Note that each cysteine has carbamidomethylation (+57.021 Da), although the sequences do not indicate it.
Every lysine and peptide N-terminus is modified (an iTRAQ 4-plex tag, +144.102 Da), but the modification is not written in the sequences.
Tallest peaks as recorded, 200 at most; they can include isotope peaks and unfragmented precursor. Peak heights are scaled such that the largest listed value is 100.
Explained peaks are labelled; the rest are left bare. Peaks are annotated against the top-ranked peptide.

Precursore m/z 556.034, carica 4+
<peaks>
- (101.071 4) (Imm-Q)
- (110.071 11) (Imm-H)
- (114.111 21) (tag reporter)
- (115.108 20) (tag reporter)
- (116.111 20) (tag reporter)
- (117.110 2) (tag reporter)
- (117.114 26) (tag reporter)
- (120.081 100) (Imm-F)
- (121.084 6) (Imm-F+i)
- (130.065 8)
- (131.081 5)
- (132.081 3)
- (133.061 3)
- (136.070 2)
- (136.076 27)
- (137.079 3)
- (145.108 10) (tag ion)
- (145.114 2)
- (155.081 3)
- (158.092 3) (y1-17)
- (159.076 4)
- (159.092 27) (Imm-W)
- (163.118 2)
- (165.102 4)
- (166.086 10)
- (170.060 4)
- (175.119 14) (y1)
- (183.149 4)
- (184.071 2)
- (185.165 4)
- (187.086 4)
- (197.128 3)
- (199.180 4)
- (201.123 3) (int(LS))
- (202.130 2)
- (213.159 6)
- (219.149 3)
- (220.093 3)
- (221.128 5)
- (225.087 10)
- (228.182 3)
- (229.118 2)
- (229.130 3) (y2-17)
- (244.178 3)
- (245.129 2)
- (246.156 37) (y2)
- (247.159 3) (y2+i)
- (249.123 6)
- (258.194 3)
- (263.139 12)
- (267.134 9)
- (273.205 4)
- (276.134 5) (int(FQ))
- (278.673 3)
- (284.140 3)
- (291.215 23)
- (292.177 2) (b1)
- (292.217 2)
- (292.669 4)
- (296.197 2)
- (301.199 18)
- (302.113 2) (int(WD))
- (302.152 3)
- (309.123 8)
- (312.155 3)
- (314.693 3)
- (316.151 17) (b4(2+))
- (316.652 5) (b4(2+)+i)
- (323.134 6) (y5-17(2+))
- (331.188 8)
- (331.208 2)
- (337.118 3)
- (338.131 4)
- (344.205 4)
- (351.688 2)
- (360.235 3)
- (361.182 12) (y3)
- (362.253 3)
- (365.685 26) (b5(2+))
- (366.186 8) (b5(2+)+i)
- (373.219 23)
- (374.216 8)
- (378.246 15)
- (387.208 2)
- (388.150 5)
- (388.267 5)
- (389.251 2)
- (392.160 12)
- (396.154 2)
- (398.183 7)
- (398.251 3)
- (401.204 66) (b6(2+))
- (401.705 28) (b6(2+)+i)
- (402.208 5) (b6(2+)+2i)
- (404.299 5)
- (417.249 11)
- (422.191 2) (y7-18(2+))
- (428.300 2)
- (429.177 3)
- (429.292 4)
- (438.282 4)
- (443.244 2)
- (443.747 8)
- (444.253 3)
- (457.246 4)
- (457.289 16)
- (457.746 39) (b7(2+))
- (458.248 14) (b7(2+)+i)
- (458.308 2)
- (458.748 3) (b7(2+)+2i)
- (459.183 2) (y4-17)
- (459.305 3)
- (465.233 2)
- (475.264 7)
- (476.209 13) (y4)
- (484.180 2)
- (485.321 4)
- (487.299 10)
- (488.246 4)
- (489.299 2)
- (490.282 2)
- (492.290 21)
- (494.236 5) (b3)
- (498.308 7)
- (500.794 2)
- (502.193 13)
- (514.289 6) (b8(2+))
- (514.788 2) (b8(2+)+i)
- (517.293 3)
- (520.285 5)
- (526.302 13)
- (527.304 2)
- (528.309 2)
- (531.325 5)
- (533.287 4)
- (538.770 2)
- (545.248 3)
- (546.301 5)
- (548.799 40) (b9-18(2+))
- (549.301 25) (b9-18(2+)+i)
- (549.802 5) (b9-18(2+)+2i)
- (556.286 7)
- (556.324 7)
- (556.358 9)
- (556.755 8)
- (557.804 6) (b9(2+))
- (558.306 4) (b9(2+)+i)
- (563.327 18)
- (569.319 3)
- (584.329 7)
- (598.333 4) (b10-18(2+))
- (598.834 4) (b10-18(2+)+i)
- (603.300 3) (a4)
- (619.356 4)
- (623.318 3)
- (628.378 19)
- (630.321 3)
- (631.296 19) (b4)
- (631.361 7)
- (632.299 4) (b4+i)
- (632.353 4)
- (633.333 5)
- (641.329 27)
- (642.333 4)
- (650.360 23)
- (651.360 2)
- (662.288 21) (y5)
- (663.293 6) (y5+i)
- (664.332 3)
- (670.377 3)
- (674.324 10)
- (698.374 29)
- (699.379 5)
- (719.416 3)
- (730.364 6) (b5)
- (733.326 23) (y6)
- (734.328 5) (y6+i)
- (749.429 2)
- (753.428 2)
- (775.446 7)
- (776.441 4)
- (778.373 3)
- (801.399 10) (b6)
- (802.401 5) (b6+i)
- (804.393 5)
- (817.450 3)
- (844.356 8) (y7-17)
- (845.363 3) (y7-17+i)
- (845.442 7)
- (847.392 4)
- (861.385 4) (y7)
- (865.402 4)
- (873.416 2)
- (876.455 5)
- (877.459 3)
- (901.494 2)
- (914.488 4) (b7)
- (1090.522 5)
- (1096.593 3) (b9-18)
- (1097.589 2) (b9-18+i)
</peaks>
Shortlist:
- FSDHVALLSVFQAWDDAR (confident, 99%)
Chemical formula: C99[13C]3H149N26[15N]O29
Protein match: ATP-dependent RNA helicase A (Dhx9, O70133)
Position in protein: 914-931
Protein's organism: Mus musculus
Neutral mass: 2220.107 Da

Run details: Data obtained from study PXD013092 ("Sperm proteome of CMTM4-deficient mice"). Sample from Mus musculus. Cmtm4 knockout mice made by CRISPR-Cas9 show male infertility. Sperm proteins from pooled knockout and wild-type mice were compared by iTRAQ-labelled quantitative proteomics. The sample: material: sperm; itraq mix: Cmtm4 knockout and wild type. Proteolysis was carried out with trypsin. For these measurements the instrument was Q Exactive.